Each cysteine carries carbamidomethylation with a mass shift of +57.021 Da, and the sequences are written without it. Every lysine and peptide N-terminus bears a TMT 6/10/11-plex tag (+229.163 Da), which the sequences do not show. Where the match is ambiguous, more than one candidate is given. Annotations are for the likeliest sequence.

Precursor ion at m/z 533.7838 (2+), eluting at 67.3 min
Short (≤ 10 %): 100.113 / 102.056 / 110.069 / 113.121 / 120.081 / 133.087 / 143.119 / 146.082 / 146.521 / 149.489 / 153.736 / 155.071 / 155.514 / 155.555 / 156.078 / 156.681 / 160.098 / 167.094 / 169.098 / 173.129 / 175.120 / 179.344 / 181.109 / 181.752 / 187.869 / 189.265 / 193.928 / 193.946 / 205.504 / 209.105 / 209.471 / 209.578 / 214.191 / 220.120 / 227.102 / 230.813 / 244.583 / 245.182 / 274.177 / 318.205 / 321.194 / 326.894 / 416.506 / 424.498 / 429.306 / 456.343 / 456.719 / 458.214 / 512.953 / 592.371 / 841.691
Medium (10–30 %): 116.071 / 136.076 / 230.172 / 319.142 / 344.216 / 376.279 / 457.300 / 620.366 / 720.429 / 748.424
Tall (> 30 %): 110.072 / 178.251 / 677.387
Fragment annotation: imm(H) (110.072) | imm(Y) (136.076) | internal AH-CO (181.109) | internal AH (209.105) | whole tag (230.172) | y2 (319.142) | b1 (344.216) | a2 (429.306) | b2 (457.300) | a3 (592.371) | b3 (620.366) | b4 (677.387) | a5 (720.429) | b5 (748.424)
Proposed sequence: NLYGAHY
Match confidence: medium
Could also be: none
Precursor neutral mass: 1065.553 Da

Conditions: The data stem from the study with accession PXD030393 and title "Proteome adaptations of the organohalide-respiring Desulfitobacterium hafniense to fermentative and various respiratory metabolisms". Sample: Desulfitobacterium hafniense DCB-2. Sample conditions: strain: DCB-2; material: cells; extract: OFF-Gel peptide fraction; fraction: 10. The digesting enzyme was trypsin. How were the spectra acquired? On Orbitrap Fusion Lumos, using HCD.